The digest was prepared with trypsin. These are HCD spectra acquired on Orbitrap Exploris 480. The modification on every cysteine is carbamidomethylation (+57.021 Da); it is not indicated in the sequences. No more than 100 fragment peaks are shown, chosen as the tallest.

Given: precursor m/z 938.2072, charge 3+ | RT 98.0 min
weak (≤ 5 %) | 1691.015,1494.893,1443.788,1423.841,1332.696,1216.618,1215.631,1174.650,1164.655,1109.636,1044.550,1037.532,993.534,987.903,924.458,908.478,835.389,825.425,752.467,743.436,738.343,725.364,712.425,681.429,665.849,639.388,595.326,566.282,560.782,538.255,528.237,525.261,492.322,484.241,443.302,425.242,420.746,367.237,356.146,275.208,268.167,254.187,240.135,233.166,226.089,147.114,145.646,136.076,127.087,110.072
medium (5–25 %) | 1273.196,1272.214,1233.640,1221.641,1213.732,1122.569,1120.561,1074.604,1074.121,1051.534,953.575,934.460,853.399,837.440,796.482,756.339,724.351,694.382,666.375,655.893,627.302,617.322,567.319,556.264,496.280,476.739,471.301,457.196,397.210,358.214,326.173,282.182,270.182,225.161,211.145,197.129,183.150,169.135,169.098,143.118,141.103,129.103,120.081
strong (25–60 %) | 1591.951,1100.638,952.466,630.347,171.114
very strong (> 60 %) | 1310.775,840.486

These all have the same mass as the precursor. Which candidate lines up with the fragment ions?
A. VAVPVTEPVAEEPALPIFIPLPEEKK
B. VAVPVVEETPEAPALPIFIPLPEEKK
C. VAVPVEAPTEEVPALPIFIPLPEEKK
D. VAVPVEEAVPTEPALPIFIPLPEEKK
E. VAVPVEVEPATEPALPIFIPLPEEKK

The answer is C.

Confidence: fairly confident
Peak labels: 120.081 -> F immonium, 129.103 -> y1-H2O, 141.103 -> AP-CO internal, 143.118 -> a2, 147.114 -> y1, 169.098 -> AP internal, 169.135 -> VP-CO internal, 171.114 -> b2, 183.150 -> LP-CO internal, 197.129 -> VP internal, 211.145 -> LP internal, 268.167 -> AVP internal, 270.182 -> b3, 275.208 -> y2, 282.182 -> PAL internal, 326.173 -> PVE internal, 356.146 -> PEE internal, 358.214 -> PIF internal, 367.237 -> b4, 397.210 -> PVEA internal, 420.746 -> y7^2, 425.242 -> VPVE internal, 457.196 -> PTEE internal, 471.301 -> LPIF internal, 484.241 -> PEEK internal, 492.322 -> PALPI internal, 556.264 -> PTEEV internal, 566.282 -> PLPEE internal, 630.347 -> y5, 639.388 -> PALPIF internal, 655.893 -> y11^2, 666.375 -> b7, 694.382 -> PLPEEK internal, 712.425 -> y12^2, 743.436 -> y6, 796.482 -> y14^2, 840.486 -> y7, 953.575 -> y8, 993.534 -> b10, 1074.121 -> y19^2, 1100.638 -> y9, 1109.636 -> y20^2, 1122.569 -> b11, 1213.732 -> y10, 1221.641 -> b12, 1272.214 -> y23^2, 1310.775 -> y11, 1423.841 -> y12, 1494.893 -> y13, 1591.951 -> y14, 1691.015 -> y15